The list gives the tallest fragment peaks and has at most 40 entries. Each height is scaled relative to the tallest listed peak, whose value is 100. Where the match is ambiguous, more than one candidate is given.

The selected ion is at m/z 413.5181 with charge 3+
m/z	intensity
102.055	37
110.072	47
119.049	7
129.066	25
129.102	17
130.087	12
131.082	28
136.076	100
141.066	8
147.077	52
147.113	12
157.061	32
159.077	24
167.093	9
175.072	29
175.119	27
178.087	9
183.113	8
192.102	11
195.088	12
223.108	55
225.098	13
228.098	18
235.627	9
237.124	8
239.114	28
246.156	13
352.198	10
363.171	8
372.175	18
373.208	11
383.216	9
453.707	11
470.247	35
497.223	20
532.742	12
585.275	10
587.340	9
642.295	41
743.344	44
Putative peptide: SSASYTGDSHAR (confidence 0.99)
Mods: none | Formula: C49H75N17O21 | Explained intensity: 68% | Precursor neutral mass: 1237.532 Da | Residues whose order the peaks leave open: none
Annotation:
102.055	37	none
110.072	47	imm H
119.049	7	none
129.066	25	none
129.102	17	none
130.087	12	none
131.082	28	internal SA-CO
136.076	100	imm Y
141.066	8	internal SA-H2O
147.077	52	a2
147.113	12	none
157.061	32	b2-H2O
159.077	24	internal SA
167.093	9	none
175.072	29	b2
175.119	27	y1
178.087	9	none
183.113	8	none
192.102	11	none
195.088	12	none
223.108	55	none
225.098	13	internal SH
228.098	18	b3-H2O
235.627	9	y4++
237.124	8	none
239.114	28	none
246.156	13	y2
352.198	10	none
363.171	8	y7-H2O++
372.175	18	y7++
373.208	11	none
383.216	9	y3
453.707	11	y8++
470.247	35	y4
497.223	20	y9++
532.742	12	y10++
585.275	10	y5
587.340	9	none
642.295	41	y6
743.344	44	y7

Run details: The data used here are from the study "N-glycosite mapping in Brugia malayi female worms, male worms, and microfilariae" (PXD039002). Organism(s): Brugia malayi. Sample details: material: whole worms; time: adult male; treatment: PNGase F deglycosylation in 18O water; extract: total tryptic peptides (no enrichment). The peptides come from proteins digested with trypsin. Spectra were acquired on Q Exactive.